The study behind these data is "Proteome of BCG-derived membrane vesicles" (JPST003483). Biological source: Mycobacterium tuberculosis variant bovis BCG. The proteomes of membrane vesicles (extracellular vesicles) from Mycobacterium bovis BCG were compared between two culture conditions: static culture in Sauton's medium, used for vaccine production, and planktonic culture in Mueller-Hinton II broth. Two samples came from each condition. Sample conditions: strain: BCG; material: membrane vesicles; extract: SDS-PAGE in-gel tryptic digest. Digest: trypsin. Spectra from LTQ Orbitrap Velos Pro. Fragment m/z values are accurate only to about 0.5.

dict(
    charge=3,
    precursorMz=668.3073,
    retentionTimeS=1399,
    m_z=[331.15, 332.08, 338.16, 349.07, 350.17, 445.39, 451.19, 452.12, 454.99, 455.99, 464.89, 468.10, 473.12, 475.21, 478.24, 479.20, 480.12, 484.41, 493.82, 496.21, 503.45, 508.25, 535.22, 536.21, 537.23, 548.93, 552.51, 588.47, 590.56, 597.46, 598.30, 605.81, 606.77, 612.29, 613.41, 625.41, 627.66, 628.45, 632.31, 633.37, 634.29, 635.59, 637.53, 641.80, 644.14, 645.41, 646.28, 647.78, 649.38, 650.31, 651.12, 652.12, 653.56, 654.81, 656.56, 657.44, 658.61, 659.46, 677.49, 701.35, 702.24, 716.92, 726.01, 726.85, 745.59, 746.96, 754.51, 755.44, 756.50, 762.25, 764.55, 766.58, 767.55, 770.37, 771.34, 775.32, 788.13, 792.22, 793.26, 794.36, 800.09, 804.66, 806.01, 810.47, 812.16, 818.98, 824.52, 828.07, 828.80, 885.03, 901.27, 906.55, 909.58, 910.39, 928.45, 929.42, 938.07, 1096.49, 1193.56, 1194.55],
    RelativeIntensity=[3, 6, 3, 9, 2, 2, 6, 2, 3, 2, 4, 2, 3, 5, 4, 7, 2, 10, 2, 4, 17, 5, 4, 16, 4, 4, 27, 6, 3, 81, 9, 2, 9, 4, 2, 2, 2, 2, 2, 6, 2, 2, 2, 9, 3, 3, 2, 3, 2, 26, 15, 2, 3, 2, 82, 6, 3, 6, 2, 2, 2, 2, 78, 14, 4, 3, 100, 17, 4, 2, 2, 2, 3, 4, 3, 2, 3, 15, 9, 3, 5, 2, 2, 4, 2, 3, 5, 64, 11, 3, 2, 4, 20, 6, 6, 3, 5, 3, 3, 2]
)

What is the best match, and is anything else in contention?
QGYFGPC[+57.0215]PPAGTGTHHYR
Probability correct: 0.99

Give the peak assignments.
338.16: y2, 475.21: y3, 612.29: y4, 770.37: y6, 928.45: y8, 1096.49: y10, 548.93: y10++, 1193.56: y11, 597.46: y11++, 677.49: y12++, 726.01: y13++, 484.41: y13+++, 754.51: y14++, 828.07: y15++, 552.51: y15+++, 909.58: y16++, 606.77: y16+++, 938.07: y17++, 349.07: b3, 496.21: b4, 650.31: b6, 810.47: b7, 331.15: b3-H2O, 536.21: b5-NH3, 632.31: b6-H2O, 792.22: b7-H2O, 350.17: b3 M+1, 537.23: b5-NH3 M+1, 613.41: y4 M+1, 793.26: b7-H2O M+1, 929.42: y8 M+1, 1194.55: y11 M+1

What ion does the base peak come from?
m/z 754.51 represents y14++, namely the last 14 residues (GPCPPAGTGTHHYR), charge 2+.